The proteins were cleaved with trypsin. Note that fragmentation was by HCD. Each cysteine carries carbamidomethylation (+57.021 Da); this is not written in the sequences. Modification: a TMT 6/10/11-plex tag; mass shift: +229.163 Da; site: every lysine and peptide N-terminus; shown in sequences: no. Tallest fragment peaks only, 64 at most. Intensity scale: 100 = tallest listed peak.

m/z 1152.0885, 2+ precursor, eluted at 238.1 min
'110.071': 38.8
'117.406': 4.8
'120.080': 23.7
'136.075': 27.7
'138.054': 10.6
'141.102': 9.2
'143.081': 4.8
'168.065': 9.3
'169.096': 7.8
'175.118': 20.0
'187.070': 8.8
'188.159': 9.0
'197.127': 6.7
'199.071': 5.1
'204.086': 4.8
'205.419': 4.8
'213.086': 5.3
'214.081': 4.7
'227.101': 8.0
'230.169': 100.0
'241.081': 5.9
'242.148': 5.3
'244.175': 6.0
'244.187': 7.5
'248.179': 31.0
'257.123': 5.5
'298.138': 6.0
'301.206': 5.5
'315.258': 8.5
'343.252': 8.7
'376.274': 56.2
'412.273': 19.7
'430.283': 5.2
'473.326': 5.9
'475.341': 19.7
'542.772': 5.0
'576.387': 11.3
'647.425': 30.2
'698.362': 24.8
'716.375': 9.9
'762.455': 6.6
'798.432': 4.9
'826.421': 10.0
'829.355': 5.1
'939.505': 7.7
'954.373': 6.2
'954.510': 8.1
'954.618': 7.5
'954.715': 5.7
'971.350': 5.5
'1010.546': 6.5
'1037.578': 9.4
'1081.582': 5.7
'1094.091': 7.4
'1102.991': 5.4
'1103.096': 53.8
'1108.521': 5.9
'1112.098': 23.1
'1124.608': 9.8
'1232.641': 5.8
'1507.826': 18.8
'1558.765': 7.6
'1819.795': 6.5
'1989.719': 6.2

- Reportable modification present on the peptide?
  The answer is yes: phosphorylation on S2.

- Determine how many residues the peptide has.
  20 residues in total.

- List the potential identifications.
  #1 IS[+79.9663]GGGDGALAASGFADATVK - very strong

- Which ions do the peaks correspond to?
  376.274: y1
475.341: y2
576.387: y3
647.425: y4
762.455: y5
1037.578: y8
1124.608: y9
1507.826: y14
343.252: b1
1108.521: b10
412.273: b2-H3PO4
698.362: b6-H3PO4
826.421: b8-H3PO4
939.505: b9-H3PO4
1010.546: b10-H3PO4
1081.582: b11-H3PO4
1558.765: b16-H3PO4
315.258: a1
1103.096: precursor-H3PO4^2
143.081: int(AA)
187.070: int(AD)
242.148: int(GAL)
120.080: Imm-F
230.169: cleaved tag

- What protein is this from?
  Flagellar associated protein (CHLRE_14g614850v5, A0A2K3CXH6), residues 769 to 788.

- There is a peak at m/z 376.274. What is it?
  The identity of the m/z 376.274 peak is y1: the last residue (K), charge 1+.

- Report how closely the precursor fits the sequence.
  theoretical_mz=1152.0879; error=+0.5 ppm.

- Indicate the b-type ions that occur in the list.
  b1 and b10.